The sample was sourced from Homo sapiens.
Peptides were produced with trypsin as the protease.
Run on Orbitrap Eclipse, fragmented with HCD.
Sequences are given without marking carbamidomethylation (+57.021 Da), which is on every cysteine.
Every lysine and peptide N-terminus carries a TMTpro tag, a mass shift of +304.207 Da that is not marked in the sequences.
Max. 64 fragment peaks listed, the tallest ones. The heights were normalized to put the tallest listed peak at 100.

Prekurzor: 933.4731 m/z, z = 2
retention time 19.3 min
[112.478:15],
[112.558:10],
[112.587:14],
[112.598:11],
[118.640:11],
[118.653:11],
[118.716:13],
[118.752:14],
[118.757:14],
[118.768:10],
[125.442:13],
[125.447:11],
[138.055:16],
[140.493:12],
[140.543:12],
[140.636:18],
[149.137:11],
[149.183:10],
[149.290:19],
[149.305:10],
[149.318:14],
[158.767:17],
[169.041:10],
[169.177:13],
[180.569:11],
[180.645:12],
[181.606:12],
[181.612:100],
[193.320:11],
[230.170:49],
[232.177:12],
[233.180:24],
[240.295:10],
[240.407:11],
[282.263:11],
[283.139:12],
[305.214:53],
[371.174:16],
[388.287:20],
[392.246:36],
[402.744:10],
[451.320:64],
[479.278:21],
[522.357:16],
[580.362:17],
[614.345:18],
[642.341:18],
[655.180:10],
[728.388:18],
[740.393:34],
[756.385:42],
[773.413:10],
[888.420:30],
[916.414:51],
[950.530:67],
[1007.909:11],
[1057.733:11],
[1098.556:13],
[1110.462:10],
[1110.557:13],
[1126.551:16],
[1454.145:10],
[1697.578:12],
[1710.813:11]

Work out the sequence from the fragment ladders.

Precursor m/z = 933.4731, charge = 2+, neutral mass = 1864.932 Da.

Reading the y ions from the C-terminus, with water plus a proton (19.018) as the start:
y1 451.320: +432.302 = K(+304.21)
y2 580.362: +129.042 = E
y3 740.393: +160.031 = C(+57.02)
y5 950.530: +210.137 = a gap consistent with L/I + P
y6 1110.557: +160.027 = C(+57.02)
Subtracting the last y ion from MH+: 755.38 = a gap (residues unknown)

b series, N-terminal end first, starting from the mass of a proton (1.007):
b1 392.246: +391.239 = S with the terminal +304.21
b2 479.278: +87.032 = S
b3 642.341: +163.063 = Y
b4 756.385: +114.044 = N
b5 916.414: +160.029 = C(+57.02)
b7 1126.551: +210.137 = a gap consistent with L/I + P
Between the last b ion and the whole peptide (MH+ - H2O): 721.38 = a gap (residues unknown)

So far the sequence reads SSYNC<210.137>CEK, with masses in place of the unread parts.

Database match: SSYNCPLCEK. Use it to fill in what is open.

The gap of 210.137 is PL, calculated 210.137.
Calculated mass 1864.931 Da; observed 1864.932 Da.

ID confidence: 99%
Ion assignments: tag ion (305.21) | CPL internal (371.17) | b1 (392.25) | y1 (451.32) | b2 (479.28) | y2 (580.36) | a3 (614.35) | b3 (642.34) | a4 (728.39) | y3 (740.39) | b4 (756.39) | a5 (888.42) | b5 (916.41) | y5 (950.53) | a7 (1098.56) | y6 (1110.56) | b7 (1126.55)